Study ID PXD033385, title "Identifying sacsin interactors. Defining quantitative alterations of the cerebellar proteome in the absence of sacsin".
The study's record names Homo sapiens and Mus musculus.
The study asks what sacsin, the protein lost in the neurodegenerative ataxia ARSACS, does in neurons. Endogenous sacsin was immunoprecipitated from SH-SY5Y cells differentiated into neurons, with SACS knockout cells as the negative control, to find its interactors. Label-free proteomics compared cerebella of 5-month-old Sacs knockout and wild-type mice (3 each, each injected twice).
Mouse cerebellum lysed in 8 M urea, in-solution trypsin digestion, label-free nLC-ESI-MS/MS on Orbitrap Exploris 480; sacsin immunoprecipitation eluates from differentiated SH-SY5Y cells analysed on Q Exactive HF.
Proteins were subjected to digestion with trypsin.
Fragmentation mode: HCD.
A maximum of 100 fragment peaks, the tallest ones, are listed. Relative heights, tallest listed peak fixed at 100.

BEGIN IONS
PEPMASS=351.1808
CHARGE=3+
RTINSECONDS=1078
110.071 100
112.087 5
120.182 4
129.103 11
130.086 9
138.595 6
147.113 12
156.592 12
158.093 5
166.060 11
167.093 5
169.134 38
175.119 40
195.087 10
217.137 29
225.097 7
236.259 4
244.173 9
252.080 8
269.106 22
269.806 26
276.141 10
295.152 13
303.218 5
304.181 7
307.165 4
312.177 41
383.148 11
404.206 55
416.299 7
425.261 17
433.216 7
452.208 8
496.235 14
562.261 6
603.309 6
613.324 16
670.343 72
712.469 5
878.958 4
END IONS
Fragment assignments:
- 175.119: y1
- 312.177: y2
- 156.592: y2^2+
- 425.261: y3
- 613.324: y5
- 307.165: y5^2+
- 670.343: y6
- 404.206: y7^2+
- 269.806: y7^3+
- 496.235: b5
- 158.093: y1-17
- 295.152: y2-17
- 217.137: a2
- 167.093: int HG-28
- 195.087: int HG
- 269.106: int MH
- 383.148: int MHGG
- 110.071: imm(H)
- 112.087: imm(R-17)
Likeliest peptide: IMHGGMIHR, very strong
Modifications: none
Calculated mass: 1050.5215 Da
Precursor mass error: -0.9 ppm
Explained intensity: 73%
Stretches of unproven order: I1-M2